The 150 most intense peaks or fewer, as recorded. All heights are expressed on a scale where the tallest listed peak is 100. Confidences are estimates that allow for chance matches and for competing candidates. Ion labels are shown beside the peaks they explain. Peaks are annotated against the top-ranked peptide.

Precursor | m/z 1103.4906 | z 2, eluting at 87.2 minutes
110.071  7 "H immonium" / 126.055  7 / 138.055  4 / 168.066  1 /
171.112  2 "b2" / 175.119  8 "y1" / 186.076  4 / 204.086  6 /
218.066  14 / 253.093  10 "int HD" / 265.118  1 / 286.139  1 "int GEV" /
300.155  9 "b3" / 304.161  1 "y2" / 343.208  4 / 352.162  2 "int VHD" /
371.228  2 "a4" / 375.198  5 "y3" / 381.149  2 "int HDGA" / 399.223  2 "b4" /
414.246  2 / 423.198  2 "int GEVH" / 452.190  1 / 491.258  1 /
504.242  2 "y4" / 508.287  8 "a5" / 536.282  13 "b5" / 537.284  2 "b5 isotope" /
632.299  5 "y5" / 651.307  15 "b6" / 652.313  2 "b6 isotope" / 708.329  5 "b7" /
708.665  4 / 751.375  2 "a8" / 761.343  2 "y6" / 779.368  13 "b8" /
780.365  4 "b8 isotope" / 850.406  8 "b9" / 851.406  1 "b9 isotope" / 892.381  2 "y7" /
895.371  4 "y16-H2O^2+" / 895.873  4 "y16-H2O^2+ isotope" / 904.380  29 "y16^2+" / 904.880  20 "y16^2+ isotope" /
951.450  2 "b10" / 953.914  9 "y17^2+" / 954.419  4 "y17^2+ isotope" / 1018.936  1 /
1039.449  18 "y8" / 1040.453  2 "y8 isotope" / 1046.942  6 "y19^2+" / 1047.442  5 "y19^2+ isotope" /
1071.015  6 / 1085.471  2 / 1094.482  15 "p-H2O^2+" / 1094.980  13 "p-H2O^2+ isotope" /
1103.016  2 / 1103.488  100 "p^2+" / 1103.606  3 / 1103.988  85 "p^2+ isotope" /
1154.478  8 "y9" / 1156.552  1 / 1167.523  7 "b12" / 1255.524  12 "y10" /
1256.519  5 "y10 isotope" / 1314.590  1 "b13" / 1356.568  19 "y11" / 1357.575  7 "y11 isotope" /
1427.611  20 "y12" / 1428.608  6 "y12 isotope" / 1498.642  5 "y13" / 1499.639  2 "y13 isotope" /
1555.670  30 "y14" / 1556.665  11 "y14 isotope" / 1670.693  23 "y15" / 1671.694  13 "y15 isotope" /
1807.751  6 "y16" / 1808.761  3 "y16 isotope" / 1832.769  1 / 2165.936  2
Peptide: IGEVHDGAATTDFMEQEAER
Confidence: very strong, 99%
Modifications: none
Molecular formula: C91H140N26O36S
Matched intensity: 90%
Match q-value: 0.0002
Stretches of unproven order: none

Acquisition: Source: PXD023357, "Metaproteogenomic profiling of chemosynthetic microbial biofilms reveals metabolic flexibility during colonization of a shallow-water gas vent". The sample: organism: microbial mat metagenome (Epsilon- and Gammaproteobacteria); material: filamentous microbial biofilm; setting: shallow-water marine gas vent, about 3 m depth; extract: total protein, Laemmli buffer and urea, in-gel trypsin digest; method: label-free nanoLC-MS/MS, C18, Q Exactive HF, data-dependent acquisition. Enzyme: trypsin.